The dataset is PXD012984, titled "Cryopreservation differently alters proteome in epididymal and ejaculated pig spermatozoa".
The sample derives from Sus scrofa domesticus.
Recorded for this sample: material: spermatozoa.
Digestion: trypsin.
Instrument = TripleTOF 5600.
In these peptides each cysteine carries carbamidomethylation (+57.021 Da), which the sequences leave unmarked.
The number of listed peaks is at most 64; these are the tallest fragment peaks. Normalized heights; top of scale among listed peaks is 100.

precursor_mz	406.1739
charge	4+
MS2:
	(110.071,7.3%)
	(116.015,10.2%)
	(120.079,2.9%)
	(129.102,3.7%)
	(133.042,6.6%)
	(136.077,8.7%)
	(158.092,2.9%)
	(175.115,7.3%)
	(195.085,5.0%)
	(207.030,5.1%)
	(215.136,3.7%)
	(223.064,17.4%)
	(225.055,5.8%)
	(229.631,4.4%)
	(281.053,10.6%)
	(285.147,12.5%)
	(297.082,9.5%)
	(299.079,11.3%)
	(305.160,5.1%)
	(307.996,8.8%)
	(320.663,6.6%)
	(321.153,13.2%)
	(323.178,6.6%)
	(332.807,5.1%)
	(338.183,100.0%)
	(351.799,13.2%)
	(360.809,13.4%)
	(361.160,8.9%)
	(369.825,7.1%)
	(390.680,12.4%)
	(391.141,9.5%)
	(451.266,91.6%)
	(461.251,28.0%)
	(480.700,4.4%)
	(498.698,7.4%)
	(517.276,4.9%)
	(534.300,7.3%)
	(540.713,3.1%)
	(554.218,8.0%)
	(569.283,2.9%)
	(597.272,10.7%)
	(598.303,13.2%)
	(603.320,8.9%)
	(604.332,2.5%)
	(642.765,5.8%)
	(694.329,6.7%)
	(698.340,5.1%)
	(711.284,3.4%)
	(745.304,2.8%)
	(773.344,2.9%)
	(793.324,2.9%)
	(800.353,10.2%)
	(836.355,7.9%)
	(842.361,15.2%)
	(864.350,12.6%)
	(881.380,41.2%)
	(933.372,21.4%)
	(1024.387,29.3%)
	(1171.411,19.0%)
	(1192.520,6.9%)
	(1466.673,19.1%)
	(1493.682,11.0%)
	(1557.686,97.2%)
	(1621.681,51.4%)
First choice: HGKYM[+15.9949]ACCM[+15.9949]LYR - 0.99
Elemental formula: C67H104N20O19S4
Calculated monoisotopic mass: 1620.6669 Da
Precursor mass error: -0.3 ppm
Share of listed intensity explained: 47%
Cleavages seen: 7 of 11
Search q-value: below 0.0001
Neutral mass: 1620.666 Da
Residues whose order the peaks leave open: H1-G2, Y4-C7
Marked peaks:
y1 175.115
y2 338.183
y3 451.266
y4 598.303
b2 195.085
b3 323.178
b7 864.350
b8 1024.387
b9 1171.411
b9+++ 391.141
b10++ 642.765
y1-NH3 158.092
y2-NH3 321.153
y4-CH4SO 534.300
y5-CH4SO 694.329
b5-CH4SO 569.283
b7-CH4SO 800.353
a7 836.355
p 1621.681
immonium H 110.071
immonium C(cam) 133.042
immonium Y 136.077